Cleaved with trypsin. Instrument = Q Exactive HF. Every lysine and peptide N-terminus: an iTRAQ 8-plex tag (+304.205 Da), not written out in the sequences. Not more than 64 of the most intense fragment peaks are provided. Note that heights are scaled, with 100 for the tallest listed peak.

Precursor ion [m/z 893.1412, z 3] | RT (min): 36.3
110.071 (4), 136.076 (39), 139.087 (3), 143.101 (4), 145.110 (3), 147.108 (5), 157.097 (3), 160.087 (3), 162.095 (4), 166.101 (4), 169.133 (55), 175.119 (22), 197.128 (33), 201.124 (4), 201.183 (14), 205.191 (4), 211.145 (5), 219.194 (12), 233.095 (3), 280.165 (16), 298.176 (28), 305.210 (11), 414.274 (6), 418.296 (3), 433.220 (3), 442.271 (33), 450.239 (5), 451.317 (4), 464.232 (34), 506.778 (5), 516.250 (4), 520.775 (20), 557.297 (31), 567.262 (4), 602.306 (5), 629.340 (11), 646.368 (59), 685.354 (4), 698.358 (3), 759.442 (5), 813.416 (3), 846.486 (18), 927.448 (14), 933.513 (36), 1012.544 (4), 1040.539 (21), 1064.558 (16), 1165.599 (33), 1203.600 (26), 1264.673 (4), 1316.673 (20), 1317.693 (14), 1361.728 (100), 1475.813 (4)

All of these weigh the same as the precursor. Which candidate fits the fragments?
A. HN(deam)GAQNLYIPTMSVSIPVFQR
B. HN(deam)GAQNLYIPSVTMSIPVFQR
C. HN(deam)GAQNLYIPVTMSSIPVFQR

C
Matched b and y ions by option: 18 for A, 18 for B and 21 for C.

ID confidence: firm, 99%
Interpreted peaks:
175.119  y1
450.239  y3
646.368  y5
759.442  y6
846.486  y7
933.513  y8
1064.558  y9
1165.599  y10
1264.673  y11
1361.728  y12
442.271  b1
557.297  b2
685.354  b4
813.416  b5
927.448  b6
464.232  b6++
1040.539  b7
520.775  b7++
1203.600  b8
602.306  b8++
1316.673  b9
433.220  y3-NH3
629.340  y5-NH3
698.358  b10-H2O++
414.274  a1
1012.544  a7
169.133  internal PV-CO
197.128  internal PV
201.124  internal VT
211.145  internal IP
233.095  internal TM
280.165  internal PVT-H2O
298.176  internal PVT
516.250  internal PVTMS
110.071  imm H
136.076  imm Y
305.210  cleaved tag